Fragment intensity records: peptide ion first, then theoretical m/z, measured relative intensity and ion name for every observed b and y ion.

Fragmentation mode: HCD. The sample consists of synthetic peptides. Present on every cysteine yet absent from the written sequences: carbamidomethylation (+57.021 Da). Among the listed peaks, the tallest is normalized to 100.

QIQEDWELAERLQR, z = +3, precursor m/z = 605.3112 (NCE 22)
mz=175.119 y=1 id=y1
mz=242.150 y=13 id=b2
mz=286.685 y=1 id=y4(2+)
mz=351.206 y=3 id=y5(2+)
mz=370.208 y=1 id=b3
mz=386.725 y=7 id=y6(2+)
mz=443.267 y=10 id=y7(2+)
mz=507.788 y=19 id=y8(2+)
mz=600.828 y=42 id=y9(2+)
mz=658.341 y=59 id=y10(2+)
mz=722.863 y=100 id=y11(2+)
mz=786.892 y=94 id=y12(2+)
mz=843.434 y=7 id=y13(2+)

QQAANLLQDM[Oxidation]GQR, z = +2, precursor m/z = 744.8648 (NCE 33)
mz=175.119 y=30 id=y1
mz=257.124 y=89 id=b2
mz=303.178 y=9 id=y2
mz=328.162 y=28 id=b3
mz=360.199 y=26 id=y3
mz=375.664 y=2 id=y6(2+)
mz=399.199 y=8 id=b4
mz=432.206 y=3 id=y7(2+)
mz=488.748 y=2 id=y8(2+)
mz=507.234 y=57 id=y4
mz=513.242 y=4 id=b5
mz=622.261 y=50 id=y5
mz=626.326 y=4 id=b6
mz=739.410 y=3 id=b7
mz=750.320 y=90 id=y6
mz=863.404 y=100 id=y7
mz=976.488 y=37 id=y8
mz=1090.531 y=41 id=y9
mz=1161.568 y=31 id=y10
mz=1232.605 y=46 id=y11
mz=1360.664 y=2 id=y12

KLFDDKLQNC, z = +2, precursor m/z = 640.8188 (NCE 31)
mz=179.048 y=40 id=y1
mz=242.186 y=30 id=b2
mz=293.091 y=35 id=y2
mz=421.150 y=16 id=y3
mz=504.282 y=13 id=b4
mz=619.309 y=26 id=b5
mz=777.356 y=17 id=y6
mz=860.488 y=17 id=b7
mz=892.383 y=33 id=y7
mz=988.546 y=34 id=b8
mz=1039.451 y=100 id=y8
mz=1152.535 y=38 id=y9

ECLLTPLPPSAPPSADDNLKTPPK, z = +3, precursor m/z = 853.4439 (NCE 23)
mz=147.113 y=2 id=y1
mz=244.166 y=3 id=y2
mz=341.218 y=12 id=y3
mz=342.226 y=2 id=y6(2+)
mz=399.248 y=3 id=y7(2+)
mz=442.266 y=2 id=y4
mz=456.761 y=2 id=y8(2+)
mz=617.296 y=2 id=b5
mz=641.836 y=4 id=y12(2+)
mz=690.362 y=100 id=y13(2+)
mz=714.349 y=29 id=b6
mz=725.880 y=5 id=y14(2+)
mz=817.923 y=39 id=y16(2+)
mz=922.991 y=48 id=y18(2+)
mz=924.486 y=22 id=b8
mz=1109.557 y=5 id=b21(2+)
mz=1179.608 y=18 id=b11
mz=1282.664 y=8 id=y12
mz=1379.717 y=22 id=y13

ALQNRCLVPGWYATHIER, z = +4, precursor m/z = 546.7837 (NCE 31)
mz=175.119 y=9 id=y1
mz=185.128 y=10 id=b2
mz=277.656 y=3 id=y4(2+)
mz=304.162 y=8 id=y2
mz=372.185 y=8 id=b6(2+)
mz=410.540 y=41 id=y10(3+)
mz=417.246 y=12 id=y3
mz=428.727 y=11 id=b7(2+)
mz=445.230 y=11 id=y7(2+)
mz=478.261 y=4 id=b8(2+)
mz=538.270 y=15 id=y8(2+)
mz=554.305 y=17 id=y4
mz=555.298 y=3 id=b10(2+)
mz=566.780 y=26 id=y9(2+)
mz=583.331 y=2 id=b5
mz=615.307 y=100 id=y10(2+)
mz=648.338 y=1 id=b11(2+)
mz=655.352 y=22 id=y5
mz=664.841 y=4 id=y11(2+)
mz=667.336 y=4 id=y16(3+)
mz=726.389 y=45 id=y6
mz=743.362 y=19 id=b6
mz=856.446 y=35 id=b7
mz=889.453 y=47 id=y7
mz=955.514 y=23 id=b8
mz=1075.532 y=9 id=y8
mz=1132.553 y=13 id=y9
mz=1229.606 y=5 id=y10

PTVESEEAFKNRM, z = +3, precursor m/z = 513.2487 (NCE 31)
mz=150.058 y=3 id=y1
mz=199.108 y=34 id=b2
mz=274.652 y=4 id=y4(2+)
mz=298.176 y=4 id=b3
mz=306.159 y=4 id=y2
mz=348.187 y=10 id=y5(2+)
mz=383.705 y=14 id=y6(2+)
mz=420.202 y=22 id=y3
mz=427.219 y=7 id=b4
mz=448.226 y=13 id=y7(2+)
mz=512.748 y=8 id=y8(2+)
mz=514.251 y=4 id=b5
mz=548.297 y=27 id=y4
mz=556.264 y=44 id=y9(2+)
mz=620.785 y=66 id=y10(2+)
mz=643.293 y=5 id=b6
mz=670.319 y=98 id=y11(2+)
mz=695.366 y=29 id=y5
mz=720.843 y=100 id=y12(2+)
mz=766.403 y=19 id=y6
mz=772.336 y=6 id=b7
mz=843.373 y=3 id=b8
mz=895.445 y=11 id=y7
mz=1024.488 y=4 id=y8
mz=1111.520 y=13 id=y9
mz=1240.563 y=11 id=y10

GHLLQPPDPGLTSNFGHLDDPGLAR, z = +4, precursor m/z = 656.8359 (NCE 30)
mz=175.119 y=5 id=y1
mz=195.088 y=18 id=b2
mz=246.156 y=1 id=y2
mz=275.161 y=3 id=b5(2+)
mz=308.172 y=33 id=b3
mz=323.687 y=5 id=b6(2+)
mz=416.262 y=1 id=y4
mz=421.256 y=20 id=b4
mz=478.253 y=1 id=b9(2+)
mz=497.259 y=6 id=y9(2+)
mz=506.764 y=3 id=b10(2+)
mz=513.314 y=100 id=y5
mz=525.770 y=4 id=y10(2+)
mz=549.314 y=85 id=b5
mz=563.306 y=1 id=b11(2+)
mz=589.632 y=48 id=y17(3+)
mz=590.297 y=12 id=b17(3+)
mz=599.304 y=4 id=y11(2+)
mz=628.341 y=7 id=y6
mz=646.367 y=6 id=b6
mz=656.326 y=5 id=y12(2+)
mz=660.325 y=1 id=y19(3+)
mz=692.676 y=32 id=y20(3+)
mz=699.842 y=17 id=y13(2+)
mz=743.368 y=10 id=y7
mz=750.365 y=37 id=y14(2+)
mz=806.908 y=10 id=y15(2+)
mz=835.418 y=18 id=y16(2+)
mz=856.452 y=12 id=y8
mz=858.447 y=13 id=b8
mz=883.945 y=47 id=y17(2+)
mz=884.942 y=14 id=b17(2+)
mz=941.458 y=4 id=y18(2+)
mz=989.984 y=4 id=y19(2+)
mz=993.511 y=4 id=y9
mz=1012.521 y=6 id=b10
mz=1050.533 y=8 id=y10
mz=1197.601 y=2 id=y11
mz=1311.644 y=1 id=y12
mz=1398.676 y=1 id=y13

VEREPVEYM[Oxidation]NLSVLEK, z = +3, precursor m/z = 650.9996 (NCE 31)
mz=147.113 y=52 id=y1
mz=229.118 y=9 id=b2
mz=257.635 y=3 id=b4(2+)
mz=276.155 y=32 id=y2
mz=306.161 y=22 id=b5(2+)
mz=355.695 y=5 id=b6(2+)
mz=385.219 y=10 id=b3
mz=389.239 y=42 id=y3
mz=420.217 y=15 id=b7(2+)
mz=488.308 y=14 id=y4
mz=501.748 y=11 id=b8(2+)
mz=514.262 y=32 id=b4
mz=556.786 y=7 id=y9(2+)
mz=575.340 y=69 id=y5
mz=611.315 y=31 id=b5
mz=632.287 y=5 id=b10(2+)
mz=688.424 y=22 id=y6
mz=688.829 y=6 id=b11(2+)
mz=710.383 y=55 id=b6
mz=732.345 y=3 id=b12(2+)
mz=802.467 y=44 id=y7
mz=839.426 y=100 id=b7
mz=926.461 y=4 id=y15(2+)
mz=949.502 y=17 id=y8
mz=1002.489 y=34 id=b8
mz=1112.566 y=8 id=y9
mz=1149.525 y=5 id=b9
mz=1241.608 y=4 id=y10
mz=1263.567 y=6 id=b10

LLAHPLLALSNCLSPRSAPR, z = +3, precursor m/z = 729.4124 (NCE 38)
mz=175.119 y=16 id=y1
mz=227.175 y=18 id=b2
mz=272.172 y=4 id=y2
mz=298.213 y=6 id=b3
mz=342.201 y=2 id=y6(2+)
mz=343.209 y=3 id=y3
mz=430.241 y=5 id=y4
mz=435.271 y=11 id=b4
mz=522.274 y=1 id=y9(2+)
mz=532.324 y=2 id=b5
mz=579.296 y=2 id=y10(2+)
mz=622.812 y=7 id=y11(2+)
mz=679.354 y=9 id=y12(2+)
mz=683.395 y=2 id=y6
mz=714.872 y=18 id=y13(2+)
mz=770.427 y=2 id=y7
mz=771.414 y=23 id=y14(2+)
mz=827.956 y=13 id=y15(2+)
mz=876.483 y=100 id=y16(2+)
mz=945.012 y=3 id=y17(2+)
mz=980.531 y=3 id=y18(2+)
mz=1244.616 y=3 id=y11

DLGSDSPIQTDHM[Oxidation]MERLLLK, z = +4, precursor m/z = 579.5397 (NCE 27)
mz=147.113 y=13 id=y1
mz=187.144 y=2 id=y3(2+)
mz=229.118 y=59 id=b2
mz=286.140 y=11 id=b3
mz=373.172 y=6 id=b4
mz=510.930 y=3 id=y12(3+)
mz=580.976 y=69 id=y14(3+)
mz=593.825 y=10 id=y9(2+)
mz=609.987 y=41 id=y15(3+)
mz=648.329 y=21 id=y16(3+)
mz=651.339 y=4 id=y10(2+)
mz=677.340 y=18 id=y17(3+)
mz=696.347 y=100 id=y18(3+)
mz=701.863 y=18 id=y11(2+)
mz=765.892 y=24 id=y12(2+)
mz=822.434 y=16 id=y13(2+)
mz=870.960 y=97 id=y14(2+)
mz=914.476 y=18 id=y15(2+)
mz=971.990 y=19 id=y16(2+)

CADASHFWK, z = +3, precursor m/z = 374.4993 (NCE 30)
mz=147.113 y=97 id=y1
mz=232.075 y=23 id=b2
mz=309.163 y=52 id=y4(2+)
mz=321.619 y=4 id=b6(2+)
mz=333.192 y=70 id=y2
mz=347.102 y=20 id=b3
mz=352.679 y=76 id=y5(2+)
mz=388.198 y=78 id=y6(2+)
mz=445.711 y=100 id=y7(2+)
mz=480.261 y=88 id=y3
mz=617.319 y=53 id=y4
mz=642.230 y=5 id=b6
mz=704.352 y=75 id=y5
mz=775.389 y=37 id=y6
mz=890.416 y=21 id=y7

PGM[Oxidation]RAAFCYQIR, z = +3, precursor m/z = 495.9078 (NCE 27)
mz=155.081 y=4 id=b2
mz=175.119 y=7 id=y1
mz=229.613 y=2 id=b4(2+)
mz=265.131 y=4 id=b5(2+)
mz=288.203 y=8 id=y2
mz=290.166 y=3 id=y4(2+)
mz=300.650 y=19 id=b6(2+)
mz=370.181 y=8 id=y5(2+)
mz=374.184 y=9 id=b7(2+)
mz=416.262 y=21 id=y3
mz=443.716 y=4 id=y6(2+)
mz=454.199 y=14 id=b8(2+)
mz=458.218 y=1 id=b4
mz=529.255 y=3 id=b5
mz=535.731 y=2 id=b9(2+)
mz=579.325 y=45 id=y4
mz=592.803 y=7 id=y9(2+)
mz=599.760 y=5 id=b10(2+)
mz=600.292 y=14 id=b6
mz=666.321 y=16 id=y10(2+)
mz=694.832 y=100 id=y11(2+)
mz=739.356 y=37 id=y5
mz=747.361 y=11 id=b7
mz=886.424 y=12 id=y6
mz=907.391 y=1 id=b8
mz=957.461 y=2 id=y7
mz=1028.498 y=1 id=y8
mz=1070.455 y=2 id=b9

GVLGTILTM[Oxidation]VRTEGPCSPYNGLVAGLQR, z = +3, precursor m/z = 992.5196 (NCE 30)
mz=157.097 y=34 id=b2
mz=175.119 y=63 id=y1
mz=270.181 y=22 id=b3
mz=327.203 y=19 id=b4
mz=428.250 y=16 id=b5
mz=473.283 y=20 id=y4
mz=544.320 y=44 id=y5
mz=594.330 y=12 id=y11(2+)
mz=643.389 y=29 id=y6
mz=766.388 y=12 id=y14(2+)
mz=813.494 y=42 id=y8
mz=927.537 y=40 id=y9
mz=987.994 y=17 id=y18(2+)
mz=1037.529 y=33 id=y19(2+)
mz=1090.600 y=16 id=y10
mz=1110.543 y=11 id=b21(2+)
mz=1111.046 y=16 id=y20(2+)
mz=1161.570 y=70 id=y21(2+)
mz=1187.653 y=100 id=y11
mz=1218.112 y=58 id=y22(2+)
mz=1274.654 y=43 id=y23(2+)
mz=1274.685 y=43 id=y12
mz=1325.178 y=11 id=y24(2+)
mz=1353.689 y=27 id=y25(2+)
mz=1588.790 y=12 id=y15

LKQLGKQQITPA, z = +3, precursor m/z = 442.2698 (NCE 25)
mz=187.108 y=100 id=y2
mz=242.186 y=8 id=b2
mz=288.155 y=5 id=y3
mz=334.726 y=1 id=b6(2+)
mz=370.245 y=5 id=b3
mz=398.756 y=1 id=b7(2+)
mz=462.785 y=10 id=b8(2+)
mz=483.329 y=6 id=b4
mz=519.327 y=10 id=b9(2+)
mz=540.350 y=2 id=b5
mz=569.851 y=24 id=b10(2+)
mz=606.359 y=1 id=y11(2+)
mz=924.562 y=1 id=b8
mz=1037.647 y=1 id=b9